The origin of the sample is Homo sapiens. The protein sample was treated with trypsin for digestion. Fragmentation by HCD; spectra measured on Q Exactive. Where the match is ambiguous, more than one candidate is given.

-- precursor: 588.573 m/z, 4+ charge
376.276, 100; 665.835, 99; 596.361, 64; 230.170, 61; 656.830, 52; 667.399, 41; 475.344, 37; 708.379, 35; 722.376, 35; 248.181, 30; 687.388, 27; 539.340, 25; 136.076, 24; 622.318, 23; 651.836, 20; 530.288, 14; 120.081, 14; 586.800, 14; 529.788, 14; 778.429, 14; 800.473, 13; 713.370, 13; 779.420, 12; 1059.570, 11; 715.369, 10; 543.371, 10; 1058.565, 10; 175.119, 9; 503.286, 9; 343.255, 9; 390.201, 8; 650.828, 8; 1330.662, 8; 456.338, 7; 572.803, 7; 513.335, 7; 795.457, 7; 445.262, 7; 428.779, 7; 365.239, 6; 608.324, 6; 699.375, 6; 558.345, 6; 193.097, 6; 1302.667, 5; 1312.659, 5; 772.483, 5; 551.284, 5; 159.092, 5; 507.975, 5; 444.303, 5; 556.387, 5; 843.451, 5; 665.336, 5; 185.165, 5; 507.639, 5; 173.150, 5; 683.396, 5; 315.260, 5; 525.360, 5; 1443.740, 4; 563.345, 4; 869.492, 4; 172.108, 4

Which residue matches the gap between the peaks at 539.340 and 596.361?
The separation is 57.021, consistent with glycine (G) at residue mass 57.021.

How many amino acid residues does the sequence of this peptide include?
Number of residues: 17.

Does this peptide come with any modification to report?
The answer is yes: a TMT 6/10/11-plex tag on the N-terminus, carbamidomethylation on C1 and a TMT 6/10/11-plex tag on K17.

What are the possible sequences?
[+229.1629]-C[+57.0215]LPDRETAASLLQAGYK[+229.1629]
Chance of being right: 99%

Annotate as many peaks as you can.
mz,ion
376.276,y(1)
665.835,b(10)++
596.361,y(3)
230.170,cleaved tag
656.830,b(10)-H2O++
667.399,y(4)
722.376,b(11)++
539.340,y(2)
136.076,immonium Y
622.318,b(9)++
586.800,b(8)++
778.429,y(5)-NH3
713.370,b(11)-H2O++
715.369,b(4)
503.286,b(2)
390.201,b(1)
1330.662,b(10)
795.457,y(5)
1302.667,a(10)
1312.659,b(10)-H2O
551.284,b(7)++
1443.740,b(11)